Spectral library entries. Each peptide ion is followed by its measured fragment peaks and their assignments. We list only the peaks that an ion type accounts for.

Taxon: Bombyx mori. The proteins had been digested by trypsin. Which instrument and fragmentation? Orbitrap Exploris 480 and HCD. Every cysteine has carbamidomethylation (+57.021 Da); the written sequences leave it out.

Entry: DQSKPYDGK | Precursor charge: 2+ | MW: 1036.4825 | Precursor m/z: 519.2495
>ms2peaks
(129.103, 1000) (y1-H2O);
(130.087, 225) (y1-NH3);
(136.076, 92) (imm. Y);
(147.113, 686) (y1);
(187.109, 95) (y2-NH3);
(204.135, 377) (y2);
(227.067, 66) (b2-NH3);
(244.093, 236) (b2);
(319.163, 100) (y3);
(376.150, 71) (int. PYD);
(453.225, 66) (y8-NH3(2+));
(579.278, 416) (y5);
(707.380, 60) (y6);
(794.407, 183) (y7)
Certainty: 99%

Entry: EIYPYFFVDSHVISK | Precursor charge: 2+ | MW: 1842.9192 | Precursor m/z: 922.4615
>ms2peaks
(215.140, 1000) (a2);
(225.123, 123) (b2-H2O);
(233.129, 740) (int. YP-CO);
(234.148, 244) (y2);
(243.135, 646) (b2);
(261.124, 593) (int. YP);
(347.231, 162) (y3);
(408.192, 244) (int. PYF);
(439.194, 105) (int. VDSH);
(446.299, 89) (y4);
(555.262, 110) (int. PYFF);
(583.355, 99) (y5);
(670.392, 211) (y6);
(719.873, 187) (y12(2+));
(769.358, 71) (int. PYFFVD);
(785.418, 248) (y7);
(801.408, 81) (y13(2+));
(884.487, 275) (y8);
(1031.555, 433) (y9);
(1178.622, 453) (y10);
(1341.689, 183) (y11);
(1438.744, 470) (y12)
Certainty: 90%